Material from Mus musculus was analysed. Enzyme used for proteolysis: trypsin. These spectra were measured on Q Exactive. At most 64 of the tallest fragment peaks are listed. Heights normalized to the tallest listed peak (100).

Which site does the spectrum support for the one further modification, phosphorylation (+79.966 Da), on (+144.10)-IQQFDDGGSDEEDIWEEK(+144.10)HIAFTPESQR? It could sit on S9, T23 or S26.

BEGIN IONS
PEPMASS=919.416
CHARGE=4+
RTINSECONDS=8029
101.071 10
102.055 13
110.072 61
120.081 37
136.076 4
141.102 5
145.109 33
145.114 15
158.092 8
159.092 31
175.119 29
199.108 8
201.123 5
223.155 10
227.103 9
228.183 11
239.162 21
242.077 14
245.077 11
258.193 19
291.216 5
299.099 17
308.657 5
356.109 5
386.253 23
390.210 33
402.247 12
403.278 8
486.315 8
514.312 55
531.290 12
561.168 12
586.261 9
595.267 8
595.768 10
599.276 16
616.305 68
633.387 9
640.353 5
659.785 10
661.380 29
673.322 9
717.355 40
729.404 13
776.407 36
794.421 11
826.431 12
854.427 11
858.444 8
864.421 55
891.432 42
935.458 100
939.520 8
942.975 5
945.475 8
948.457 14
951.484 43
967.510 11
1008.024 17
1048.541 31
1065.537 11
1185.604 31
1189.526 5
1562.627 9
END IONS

S9 is the modified position, so the peptide reads (+144.10)-IQQFDDGGS(+79.97)DEEDIWEEK(+144.10)HIAFTPESQR. There is a fit between y7+ at 864.421, y8+ at 935.458 and y14++ at 951.484 and S9, and none between y7+ at 864.421, y8+ at 935.458 and y14++ at 951.484 and T23. S9 fits y5+ at 616.305, y7+ at 864.421 and y8+ at 935.458; the alternative, S26, fails to.

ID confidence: high, 99%
Annotated peaks:
101.071  Imm-Q
102.055  Imm-E
110.072  Imm-H
120.081  Imm-F
145.109  tag ion
158.092  y1-NH3+
159.092  Imm-W
175.119  y1+
199.108  int(TP)
227.103  int(PE)
245.077  int(DE)
258.193  b1+
308.657  y5++
386.253  b2+
390.210  y3+
402.247  int(EK(+144.10))
486.315  a3+
514.312  b3+
531.290  int(EEK(+144.10))
599.276  y5-NH3+
616.305  y5+
633.387  a4+
661.380  b4+
717.355  y6+
729.404  y11++
776.407  b5+
858.444  y13++
864.421  y7+
891.432  b6+
935.458  y8+
942.975  y14-NH3++
948.457  b7+
951.484  y14++
1008.024  y15++
1048.541  y9+
1065.537  y16++
1185.604  y10+
1189.526  b10-H3PO4+
1562.627  b13-H3PO4+